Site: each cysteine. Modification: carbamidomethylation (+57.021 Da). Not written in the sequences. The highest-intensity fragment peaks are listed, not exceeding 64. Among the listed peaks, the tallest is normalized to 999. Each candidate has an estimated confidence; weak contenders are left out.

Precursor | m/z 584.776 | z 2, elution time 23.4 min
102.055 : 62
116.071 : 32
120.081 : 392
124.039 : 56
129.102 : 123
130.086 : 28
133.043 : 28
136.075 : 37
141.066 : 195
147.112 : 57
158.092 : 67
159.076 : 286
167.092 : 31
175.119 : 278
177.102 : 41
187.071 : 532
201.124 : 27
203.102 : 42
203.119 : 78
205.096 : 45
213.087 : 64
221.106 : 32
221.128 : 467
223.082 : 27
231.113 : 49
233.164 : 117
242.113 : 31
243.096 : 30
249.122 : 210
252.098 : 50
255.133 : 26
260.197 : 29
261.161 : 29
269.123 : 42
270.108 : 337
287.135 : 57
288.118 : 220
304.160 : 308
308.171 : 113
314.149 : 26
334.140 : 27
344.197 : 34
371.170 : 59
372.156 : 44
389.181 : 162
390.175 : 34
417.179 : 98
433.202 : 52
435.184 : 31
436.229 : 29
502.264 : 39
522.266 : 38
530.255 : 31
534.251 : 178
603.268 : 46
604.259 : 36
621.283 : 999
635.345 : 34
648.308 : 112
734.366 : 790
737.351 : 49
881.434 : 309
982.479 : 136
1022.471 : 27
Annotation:
- E immonium, 102.06
- F immonium, 120.08
- y1-NH3, 158.09
- a2, 159.08
- y1, 175.12
- b2, 187.07
- internal LS, 201.12
- internal TF-CO, 221.13
- internal TF-H2O, 231.11
- internal FL-CO, 233.16
- internal TF, 249.12
- internal FL, 261.16
- b3-H2O, 270.11
- y2-NH3, 287.14
- b3, 288.12
- y2, 304.16
- b4-H2O, 417.18
- y3, 433.20
- b4, 435.18
- b5-H2O, 530.26
- y4, 534.25
- y5-H2O, 603.27
- y5-NH3, 604.26
- y5, 621.28
- y6, 734.37
- y7, 881.43
- y8, 982.48
First choice: GETFLSTEER (very high, 99%)
Modifications: none; Monoisotopic mass: 1167.5408 Da; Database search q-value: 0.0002; Measured neutral mass: 1167.537 Da

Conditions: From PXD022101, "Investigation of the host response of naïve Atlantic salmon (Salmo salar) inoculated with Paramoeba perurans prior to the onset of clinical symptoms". Derived from Salmo salar. Sample details: material: blood serum. Proteins were proteolysed with trypsin. The measurements used Q Exactive as the mass spectrometer and HCD for fragmentation.